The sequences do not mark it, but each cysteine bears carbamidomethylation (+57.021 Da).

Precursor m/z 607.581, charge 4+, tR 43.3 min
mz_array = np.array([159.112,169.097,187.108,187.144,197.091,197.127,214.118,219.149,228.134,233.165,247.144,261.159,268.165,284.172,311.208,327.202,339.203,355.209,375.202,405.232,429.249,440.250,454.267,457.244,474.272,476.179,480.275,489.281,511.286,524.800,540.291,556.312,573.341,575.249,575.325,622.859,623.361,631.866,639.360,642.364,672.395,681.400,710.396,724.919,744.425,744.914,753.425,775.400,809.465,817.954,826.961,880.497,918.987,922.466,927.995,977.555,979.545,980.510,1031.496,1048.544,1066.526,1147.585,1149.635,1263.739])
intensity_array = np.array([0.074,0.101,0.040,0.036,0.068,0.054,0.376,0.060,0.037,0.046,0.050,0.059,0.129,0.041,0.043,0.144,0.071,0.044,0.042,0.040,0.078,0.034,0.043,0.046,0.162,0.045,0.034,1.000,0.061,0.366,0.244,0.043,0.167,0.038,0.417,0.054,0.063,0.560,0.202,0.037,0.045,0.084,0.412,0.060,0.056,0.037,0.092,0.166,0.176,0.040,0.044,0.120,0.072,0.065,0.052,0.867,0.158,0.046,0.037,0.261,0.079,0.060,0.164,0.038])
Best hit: VNIFVSDFGSVLTAPAVAVGQAHK - 0.99
PTMs: none
Calculated mass: 2426.2958 Da
Bond coverage: 19 of 23
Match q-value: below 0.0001
Protein match: Leucine-specific-binding protein (livK, A0A0D8FQH3)
Neutral mass: 2426.295 Da
Order not shown by the fragments: V1-N2, S6-D7, G20-Q21, H23-K24
Explained peaks: 159.112 internal VS-CO, 169.097 internal AP, 187.108 internal VS, 197.091 b2-NH3+, 214.118 b2+, 219.149 internal FV-CO, 228.134 internal NI, 233.165 internal IF-CO, 247.144 internal FV, 261.159 internal IF, 268.165 internal PAV, 284.172 y2+, 327.202 b3+, 339.203 internal APAV, 355.209 y3+, 375.202 internal NIF, 405.232 y8++, 457.244 b4-NH3+, 474.272 b4+, 489.281 y10++, 524.800 y11++, 540.291 y5+, 556.312 b5-NH3+, 573.341 b5+, 575.325 y12++, 622.859 y13-H2O++, 623.361 y13-H2O++ 13C, 631.866 y13++, 639.360 y6+, 642.364 b6-H2O+, 672.395 y14-H2O++, 681.400 y14++, 710.396 y7+, 724.919 y15++, 744.425 y16-H2O++, 744.914 y16-NH3++, 753.425 y16++, 775.400 b7+, 809.465 y8+, 817.954 y17-H2O++, 826.961 y17++, 880.497 y9+, 918.987 y19-H2O++, 922.466 b8+, 927.995 y19++, 977.555 y10+, 1066.526 b10+, 1147.585 b11-H2O+, 1149.635 y12+

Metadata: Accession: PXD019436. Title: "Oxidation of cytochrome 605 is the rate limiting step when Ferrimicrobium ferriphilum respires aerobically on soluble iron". Species sampled: Ferrimicrobium acidiphilum DSM 19497. Sample conditions: strain: DSM 19497; material: cells. Digestion was done with trypsin. These are HCD spectra acquired on Orbitrap Fusion.